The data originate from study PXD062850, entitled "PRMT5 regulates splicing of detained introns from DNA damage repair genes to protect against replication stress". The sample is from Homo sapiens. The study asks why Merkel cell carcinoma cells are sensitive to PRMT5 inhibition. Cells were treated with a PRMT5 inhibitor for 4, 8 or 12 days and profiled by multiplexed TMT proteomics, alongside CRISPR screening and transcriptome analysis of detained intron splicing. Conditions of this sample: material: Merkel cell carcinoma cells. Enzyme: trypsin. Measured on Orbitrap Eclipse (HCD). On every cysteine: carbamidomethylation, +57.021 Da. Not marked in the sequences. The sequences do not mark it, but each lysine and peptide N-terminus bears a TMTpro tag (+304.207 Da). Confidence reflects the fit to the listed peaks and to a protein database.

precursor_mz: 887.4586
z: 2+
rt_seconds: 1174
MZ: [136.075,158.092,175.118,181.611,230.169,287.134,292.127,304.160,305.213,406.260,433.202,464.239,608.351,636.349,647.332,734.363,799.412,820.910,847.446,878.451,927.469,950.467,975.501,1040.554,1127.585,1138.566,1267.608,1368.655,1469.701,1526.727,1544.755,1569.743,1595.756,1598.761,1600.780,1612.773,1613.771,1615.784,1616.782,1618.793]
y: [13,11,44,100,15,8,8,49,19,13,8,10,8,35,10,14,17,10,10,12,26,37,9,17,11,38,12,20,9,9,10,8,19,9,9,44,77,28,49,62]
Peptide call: TTEYQLSTLEER
Probability: 99%
Formula: C70[13C]7H125N17[15N]2O28
Mass error: -5.1 ppm
Backbone bonds with an ion: 10 of 11
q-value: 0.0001
Observed mass: 1772.903 Da
Stretches of unproven order: T8-L9
Peak labels: Imm-Y 136.075 | y1-NH3+ 158.092 | y1+ 175.118 | y2-NH3+ 287.134 | internal YQ 292.127 | y2+ 304.160 | cleaved tag 305.213 | b1+ 406.260 | y3+ 433.202 | a3+ 608.351 | b3+ 636.349 | y5+ 647.332 | y6+ 734.363 | b4+ 799.412 | y7+ 847.446 | p-H2O++ 878.451 | b5+ 927.469 | y8+ 975.501 | b6+ 1040.554 | b7+ 1127.585 | y9+ 1138.566 | y10+ 1267.608 | y11+ 1368.655